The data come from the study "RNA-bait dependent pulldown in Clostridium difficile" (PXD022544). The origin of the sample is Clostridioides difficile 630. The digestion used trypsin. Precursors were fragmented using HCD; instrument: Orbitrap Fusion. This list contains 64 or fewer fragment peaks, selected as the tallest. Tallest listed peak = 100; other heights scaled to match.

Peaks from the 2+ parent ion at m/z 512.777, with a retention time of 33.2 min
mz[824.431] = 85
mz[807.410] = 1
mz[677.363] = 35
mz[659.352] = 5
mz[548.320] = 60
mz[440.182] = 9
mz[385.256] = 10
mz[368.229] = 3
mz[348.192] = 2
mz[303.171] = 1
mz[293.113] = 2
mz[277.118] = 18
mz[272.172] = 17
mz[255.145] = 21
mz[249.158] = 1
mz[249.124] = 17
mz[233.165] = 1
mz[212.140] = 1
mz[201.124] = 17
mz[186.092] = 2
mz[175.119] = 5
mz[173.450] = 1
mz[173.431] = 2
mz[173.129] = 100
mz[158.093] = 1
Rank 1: SIFEYLPR
Estimated confidence: 0.99
Mods: none
Formula: C49H73N11O13
Share of listed intensity explained: 98%
Backbone bonds with an ion: 6 of 7
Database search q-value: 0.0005
From protein: Aldehyde-alcohol dehydrogenase (adhE1, Q184F6)
Order taken from the database: S1-I2
Assignments:
mz[824.431] = 85 = y6+
mz[807.410] = 1 = y6-NH3+
mz[677.363] = 35 = y5+
mz[659.352] = 5 = y5-H2O+
mz[548.320] = 60 = y4+
mz[440.182] = 9 = internal-FEY
mz[385.256] = 10 = y3+
mz[368.229] = 3 = y3-NH3+
mz[348.192] = 2 = b3+
mz[303.171] = 1 = ?
mz[293.113] = 2 = internal-EY
mz[277.118] = 18 = internal-FE
mz[272.172] = 17 = y2+
mz[255.145] = 21 = y2-NH3+
mz[249.158] = 1 = ?
mz[249.124] = 17 = internal-FE-CO
mz[233.165] = 1 = ?
mz[212.140] = 1 = ?
mz[201.124] = 17 = b2+
mz[186.092] = 2 = ?
mz[175.119] = 5 = y1+
mz[173.450] = 1 = ?
mz[173.431] = 2 = ?
mz[173.129] = 100 = a2+
mz[158.093] = 1 = y1-NH3+